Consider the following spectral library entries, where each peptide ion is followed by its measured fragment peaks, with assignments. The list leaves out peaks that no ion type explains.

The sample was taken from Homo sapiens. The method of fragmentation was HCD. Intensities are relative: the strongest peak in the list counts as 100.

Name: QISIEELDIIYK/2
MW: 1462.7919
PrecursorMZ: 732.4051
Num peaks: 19
129.103 18 y_1-H2O
136.076 15 imm. Y
173.129 44 IS-CO internal
201.125 13 IS internal
214.157 100 a_2
225.125 15 b_2-NH3
242.151 23 b_2
310.176 66 y_2
311.175 16 b_3-H2O
423.261 15 y_3
536.346 42 y_4
651.380 21 y_5
723.402 17 p-H2O++
723.895 17 p-NH3++
764.464 23 y_6
893.494 19 y_7
910.449 64 b_8-H2O
1022.550 58 y_8
1222.669 67 y_10
How sure: 99%

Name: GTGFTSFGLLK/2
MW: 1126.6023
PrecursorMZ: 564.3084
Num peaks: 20
120.081 70 imm. F
129.102 7 y_1-H2O
130.086 7 y_1-NH3
131.082 33 a_2
141.066 23 b_2-H2O
147.113 21 y_1
159.076 27 b_2
177.102 29 GF-CO internal
198.087 32 b_3-H2O
205.098 7 GF internal
249.125 3 FT internal
260.196 30 y_2
292.128 9 SFG internal
306.143 5 TGF internal
430.302 30 y_4
577.368 35 y_5
664.403 69 y_6
765.450 100 y_7
912.516 21 y_8
969.545 52 y_9
How sure: 99%

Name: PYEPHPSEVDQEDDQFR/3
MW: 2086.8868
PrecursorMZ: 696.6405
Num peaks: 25
175.120 17 y_1
233.129 100 a_2
235.120 83 PH internal
261.124 50 b_2
314.135 29 PSE internal
390.166 55 b_3
450.247 39 y_3
460.202 34 b_8-H2O++
469.210 50 b_8++
528.233 25 PSEVD internal
565.276 50 y_4
576.260 61 b_10++
596.285 25 a_5
624.278 66 b_5
680.300 99 y_5
732.816 58 y_12++
801.345 31 y_13++
809.347 80 y_6
849.868 33 y_14++
905.891 30 y_15-NH3++
920.375 54 y_7-NH3
937.410 63 b_8
1052.434 75 y_8
1151.504 45 b_10
1464.626 57 y_12
How sure: 99%

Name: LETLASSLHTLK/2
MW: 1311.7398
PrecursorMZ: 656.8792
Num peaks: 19
147.114 11 y_1
215.140 84 a_2
239.115 9 HT internal
243.135 75 b_2
286.178 8 TLA internal
326.173 51 b_3-H2O
344.183 41 b_3
361.246 16 y_3
480.296 14 y_4-H2O
498.306 25 y_4
611.393 10 y_5
698.423 21 y_6
767.445 13 y_7-H2O
785.455 69 y_7
838.482 20 y_8-H2O
856.492 100 y_8
969.579 26 y_9
1052.619 9 y_10-H2O
1070.624 46 y_10
How sure: 99%